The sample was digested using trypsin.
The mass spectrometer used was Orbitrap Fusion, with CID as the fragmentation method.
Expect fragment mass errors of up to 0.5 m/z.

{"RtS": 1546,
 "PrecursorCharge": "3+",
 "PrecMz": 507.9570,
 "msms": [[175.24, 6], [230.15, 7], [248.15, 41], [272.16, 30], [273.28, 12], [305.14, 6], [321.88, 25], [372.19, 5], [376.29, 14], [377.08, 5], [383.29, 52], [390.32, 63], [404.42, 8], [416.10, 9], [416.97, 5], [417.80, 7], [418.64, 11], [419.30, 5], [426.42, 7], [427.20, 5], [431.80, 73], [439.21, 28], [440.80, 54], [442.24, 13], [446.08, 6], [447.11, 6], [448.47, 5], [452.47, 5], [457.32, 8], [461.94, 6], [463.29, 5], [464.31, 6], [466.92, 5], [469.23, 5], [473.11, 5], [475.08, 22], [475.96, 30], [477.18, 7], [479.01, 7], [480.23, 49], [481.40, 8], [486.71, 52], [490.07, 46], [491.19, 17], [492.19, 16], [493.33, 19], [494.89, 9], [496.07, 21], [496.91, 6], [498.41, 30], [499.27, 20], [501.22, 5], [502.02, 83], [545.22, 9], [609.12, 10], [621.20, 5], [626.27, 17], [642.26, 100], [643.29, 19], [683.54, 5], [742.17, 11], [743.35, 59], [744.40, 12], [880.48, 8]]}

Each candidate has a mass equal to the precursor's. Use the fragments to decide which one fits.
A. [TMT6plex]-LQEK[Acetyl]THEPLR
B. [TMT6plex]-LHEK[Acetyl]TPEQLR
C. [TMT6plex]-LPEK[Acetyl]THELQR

B fits best.

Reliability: 98%
Fragment matches: [(175.24, "y1"), (321.88, "y5 2+"), (372.19, "y6 2+"), (390.32, "b4 2+"), (416.10, "y3"), (431.80, "b5-H2O 2+"), (440.80, "b5 2+"), (457.32, "y7 2+"), (480.23, "b2"), (481.40, "b2 isotope"), (502.02, "prec-H2O 3+"), (545.22, "y4"), (642.26, "y5"), (643.29, "y5 isotope"), (743.35, "y6"), (744.40, "y6 isotope"), (880.48, "b5")]